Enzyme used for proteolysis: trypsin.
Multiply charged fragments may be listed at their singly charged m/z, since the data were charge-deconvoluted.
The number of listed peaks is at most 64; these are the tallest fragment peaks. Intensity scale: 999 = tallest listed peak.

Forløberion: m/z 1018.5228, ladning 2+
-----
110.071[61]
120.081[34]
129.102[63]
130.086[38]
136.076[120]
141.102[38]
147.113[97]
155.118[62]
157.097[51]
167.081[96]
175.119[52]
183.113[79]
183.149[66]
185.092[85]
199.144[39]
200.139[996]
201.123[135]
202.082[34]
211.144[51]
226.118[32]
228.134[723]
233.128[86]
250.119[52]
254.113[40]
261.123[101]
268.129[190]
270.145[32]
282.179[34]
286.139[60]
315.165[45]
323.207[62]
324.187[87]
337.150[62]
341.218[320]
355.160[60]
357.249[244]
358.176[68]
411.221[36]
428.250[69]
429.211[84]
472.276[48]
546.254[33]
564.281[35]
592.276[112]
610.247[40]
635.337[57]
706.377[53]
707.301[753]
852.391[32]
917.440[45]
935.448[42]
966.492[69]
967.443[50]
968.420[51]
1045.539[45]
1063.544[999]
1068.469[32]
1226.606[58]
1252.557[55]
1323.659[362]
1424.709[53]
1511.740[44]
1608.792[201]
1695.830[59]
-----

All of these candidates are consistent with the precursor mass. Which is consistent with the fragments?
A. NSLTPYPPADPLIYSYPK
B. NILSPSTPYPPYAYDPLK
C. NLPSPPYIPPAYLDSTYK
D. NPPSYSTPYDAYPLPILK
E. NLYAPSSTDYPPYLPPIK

The answer is B. Matched b and y ion counts: 3 for A, 16 for B, 3 for C, 1 for D and 3 for E.

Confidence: near certain
Marked peaks:
mz,ion
129.10,y1-H2O
130.09,y1-NH3
136.08,Y immonium
147.11,y1
157.10,SP-CO internal
167.08,SP-H2O internal
183.11,LS-H2O internal
183.15,PL-CO internal
185.09,SP internal
200.14,a2
201.12,LS internal
211.14,PL internal
228.13,b2
233.13,PY-CO internal
261.12,PY internal
268.13,PST-H2O internal
286.14,PST internal
323.21,b3-H2O
324.19,b3-NH3
341.22,b3
357.25,y3
358.18,PYP internal
411.22,b4-NH3
428.25,b4
429.21,PPYA internal
472.28,y4
546.25,PSTPY internal
592.28,PPYAY internal
610.25,PYAYD internal
635.34,y5
706.38,y6
707.30,PPYAYD internal
966.49,y8
1045.54,y9-H2O
1063.54,y9
1226.61,y10
1323.66,y11
1424.71,y12
1511.74,y13
1608.79,y14
1695.83,y15